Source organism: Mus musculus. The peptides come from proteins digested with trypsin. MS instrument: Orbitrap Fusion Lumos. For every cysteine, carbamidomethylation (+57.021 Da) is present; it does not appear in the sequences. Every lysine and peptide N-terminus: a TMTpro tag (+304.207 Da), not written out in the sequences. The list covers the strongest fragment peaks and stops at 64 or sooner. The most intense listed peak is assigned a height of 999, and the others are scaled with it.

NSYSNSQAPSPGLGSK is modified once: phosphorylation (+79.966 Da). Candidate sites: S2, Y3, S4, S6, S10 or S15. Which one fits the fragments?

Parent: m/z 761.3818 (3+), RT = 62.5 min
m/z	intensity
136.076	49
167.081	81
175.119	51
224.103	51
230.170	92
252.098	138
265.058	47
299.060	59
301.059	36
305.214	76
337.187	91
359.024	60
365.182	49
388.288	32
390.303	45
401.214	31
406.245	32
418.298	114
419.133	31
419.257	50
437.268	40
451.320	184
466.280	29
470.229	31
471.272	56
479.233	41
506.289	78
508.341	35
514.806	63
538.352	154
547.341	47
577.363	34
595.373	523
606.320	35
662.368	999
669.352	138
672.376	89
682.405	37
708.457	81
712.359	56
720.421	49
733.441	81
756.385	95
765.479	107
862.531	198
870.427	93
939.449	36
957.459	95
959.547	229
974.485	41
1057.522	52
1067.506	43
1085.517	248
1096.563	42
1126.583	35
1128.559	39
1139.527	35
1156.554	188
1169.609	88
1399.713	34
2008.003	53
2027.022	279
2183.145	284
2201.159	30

The assignment to S10 agrees with b6 at 957.459, b7 at 1085.517 and b8 at 1156.554, while the assignment to S6 does not. The modification must be on S10, not on S15, to fit y2 at 538.352, y3 at 595.373 and y6 at 862.531. ion(s): b4 at 756.385, b7 at 1085.517 and b8 at 1156.554 | fits: S10 | does not fit: S4. Site = S10; peptide = NSYSNSQAPS[Phospho]PGLGSK.

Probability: 0.99
Peak assignments:
595.373,y3
1085.517,b7
862.531,y6
1156.554,b8
451.320,y1
538.352,y2
669.352,b3
765.479,y5
756.385,b4
957.459,b6
870.427,b5
708.457,y4
506.289,b2
305.214,whole tag
514.806,y8-H3PO4^2+
1057.522,a7
419.257,b1
136.076,imm. Y
1067.506,b7-H2O
1128.559,a8
939.449,b6-H2O
1126.583,y8
1139.527,b8-NH3
577.363,y3-H2O
419.133,int PS[Phospho]PG
466.280,y7-H3PO4^2+